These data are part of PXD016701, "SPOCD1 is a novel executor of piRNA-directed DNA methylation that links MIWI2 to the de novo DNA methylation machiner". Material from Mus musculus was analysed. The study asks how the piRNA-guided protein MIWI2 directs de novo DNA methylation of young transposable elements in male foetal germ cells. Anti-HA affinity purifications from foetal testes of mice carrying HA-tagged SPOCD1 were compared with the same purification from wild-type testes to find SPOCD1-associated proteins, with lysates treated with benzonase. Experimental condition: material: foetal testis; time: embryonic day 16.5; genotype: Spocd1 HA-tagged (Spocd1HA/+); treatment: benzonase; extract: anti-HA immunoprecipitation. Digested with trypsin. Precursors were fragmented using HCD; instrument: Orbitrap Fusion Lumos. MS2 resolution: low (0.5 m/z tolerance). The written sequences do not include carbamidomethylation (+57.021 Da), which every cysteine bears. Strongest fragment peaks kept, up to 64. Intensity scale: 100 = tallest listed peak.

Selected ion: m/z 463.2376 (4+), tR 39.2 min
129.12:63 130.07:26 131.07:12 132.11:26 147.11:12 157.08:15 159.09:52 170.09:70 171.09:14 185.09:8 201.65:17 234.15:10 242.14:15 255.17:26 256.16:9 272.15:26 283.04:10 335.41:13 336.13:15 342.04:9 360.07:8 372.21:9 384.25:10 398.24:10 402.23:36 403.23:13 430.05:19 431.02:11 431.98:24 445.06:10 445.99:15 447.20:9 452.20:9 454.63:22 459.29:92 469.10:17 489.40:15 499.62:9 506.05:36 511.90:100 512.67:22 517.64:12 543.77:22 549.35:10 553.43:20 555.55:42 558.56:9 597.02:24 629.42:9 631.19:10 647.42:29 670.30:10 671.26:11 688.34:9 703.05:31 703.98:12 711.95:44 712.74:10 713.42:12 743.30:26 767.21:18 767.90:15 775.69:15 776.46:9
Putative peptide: WLQETSKDSSGTKPASK 0.99
PTMs: none
Monoisotopic mass: 1848.9218 Da
Intensity explained: 33%
Backbone bonds with an ion: 11 of 16
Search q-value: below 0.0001
From protein: Host cell factor 1 (Hcfc1, Q61191)
Location: 2009-2025
Species: Mus musculus
Matched peaks: 129.12 [y1-18], 159.09 [immonium W], 711.95 [y14^2], 555.55 [y16^3], 402.23 [y4], 647.42 [y13^2], 272.15 [a2], 431.98 [y9^2 or y13^3], 597.02 [y12^2], 553.43 [y11^2], 489.40 [y10^2], 403.23 [y4+i], 147.11 [y1], 234.15 [y2], 631.19 [y6], 384.25 [y4-18], 688.34 [y7]